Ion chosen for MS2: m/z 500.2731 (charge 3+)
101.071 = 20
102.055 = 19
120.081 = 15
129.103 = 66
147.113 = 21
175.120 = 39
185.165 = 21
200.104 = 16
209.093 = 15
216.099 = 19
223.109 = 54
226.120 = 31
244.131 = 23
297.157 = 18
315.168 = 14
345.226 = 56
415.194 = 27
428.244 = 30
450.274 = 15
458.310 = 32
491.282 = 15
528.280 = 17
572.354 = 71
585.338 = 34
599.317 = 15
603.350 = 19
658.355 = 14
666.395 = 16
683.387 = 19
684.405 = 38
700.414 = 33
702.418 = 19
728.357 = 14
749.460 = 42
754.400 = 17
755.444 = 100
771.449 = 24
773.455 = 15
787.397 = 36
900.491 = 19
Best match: SQQALAEAQNIAVR
Probability: 0.99
Modified residues: none
Theoretical neutral mass: 1497.7900 Da
Intensity explained: 38%
Protein match: Chaperone protein ClpB (clpB, Q72AW6)
Protein positions: 10-23
Peaks accounted for:
175.120  y1
345.226  y3
458.310  y4
572.354  y5
700.414  y6
771.449  y7
900.491  y8
216.099  b2
415.194  b4
528.280  b5
599.317  b6
728.357  b7
683.387  y6-NH3
101.071  imm. Q
102.055  imm. E

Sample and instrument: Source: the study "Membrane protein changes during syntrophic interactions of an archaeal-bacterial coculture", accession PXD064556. Species in the dataset: Nitratidesulfovibrio vulgaris str. Hildenborough and Methanococcus maripaludis S2. The sample: material: whole cells; medium: CCMA medium, anaerobic, 37 °C; time: stationary phase. Proteolysis: trypsin. Instrument: Orbitrap Exploris 480, HCD.